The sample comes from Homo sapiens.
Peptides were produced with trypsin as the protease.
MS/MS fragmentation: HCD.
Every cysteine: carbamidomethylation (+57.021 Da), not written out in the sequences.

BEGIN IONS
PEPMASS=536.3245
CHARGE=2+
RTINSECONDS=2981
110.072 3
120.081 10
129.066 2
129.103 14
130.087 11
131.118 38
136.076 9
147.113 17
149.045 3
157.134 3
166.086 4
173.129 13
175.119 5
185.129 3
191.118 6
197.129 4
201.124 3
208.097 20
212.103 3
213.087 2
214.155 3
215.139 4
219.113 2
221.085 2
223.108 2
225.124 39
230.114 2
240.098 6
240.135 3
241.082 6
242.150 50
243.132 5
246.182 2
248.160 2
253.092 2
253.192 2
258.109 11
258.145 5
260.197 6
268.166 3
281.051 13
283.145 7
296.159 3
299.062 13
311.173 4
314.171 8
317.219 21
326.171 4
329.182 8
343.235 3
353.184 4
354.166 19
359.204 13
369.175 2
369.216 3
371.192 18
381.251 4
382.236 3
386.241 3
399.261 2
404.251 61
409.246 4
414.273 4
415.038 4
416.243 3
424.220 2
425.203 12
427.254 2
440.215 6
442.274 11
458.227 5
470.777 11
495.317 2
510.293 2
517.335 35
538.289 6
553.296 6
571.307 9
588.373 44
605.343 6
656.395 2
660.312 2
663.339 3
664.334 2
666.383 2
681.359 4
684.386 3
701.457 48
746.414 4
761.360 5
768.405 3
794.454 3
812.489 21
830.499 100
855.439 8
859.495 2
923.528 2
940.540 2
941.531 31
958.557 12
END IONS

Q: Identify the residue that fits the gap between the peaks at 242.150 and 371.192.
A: Gap 129.042: glutamine (Q) with deamidation, residue mass 129.043.

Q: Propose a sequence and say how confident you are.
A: IQQ[Deamidated]LAISGLK - firm, 99%

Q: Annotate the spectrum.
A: 830.499 (y8), 404.251 (y4), 242.150 (b2), 701.457 (y7), 588.373 (y6), 225.124 (b2-NH3), 517.335 (y5), 941.531 (y9-NH3), 812.489 (y8-H2O), 317.219 (y3), 354.166 (b3-NH3), 371.192 (b3), 147.113 (y1), 129.103 (y1-H2O), 173.129 (int IS-CO), 958.557 (y9), 130.087 (y1-NH3), 470.777 (y9-H2O++), 258.109 (int QQ[Deamidated]), 314.171 (int Q[Deamidated]LA), 329.182 (int AISG), 260.197 (y2), 538.289 (b5-NH3), 258.145 (int ISG), 243.132 (int Q[Deamidated]L), 353.184 (b3-H2O), 215.139 (int Q[Deamidated]L-CO), 185.129 (int LA), 157.134 (int LA-CO), 386.241 (y4-H2O), 201.124 (int IS), 240.135 (int ISG-H2O), 214.155 (a2), 230.114 (int QQ[Deamidated]-CO), 427.254 (int Q[Deamidated]LAI), 940.540 (y9-H2O)

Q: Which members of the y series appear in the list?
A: y1, y2, y3, y4, y5, y6, y7, y8 and y9.

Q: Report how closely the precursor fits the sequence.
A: That is an error of +0.8 ppm, since the calculated m/z is 536.3241.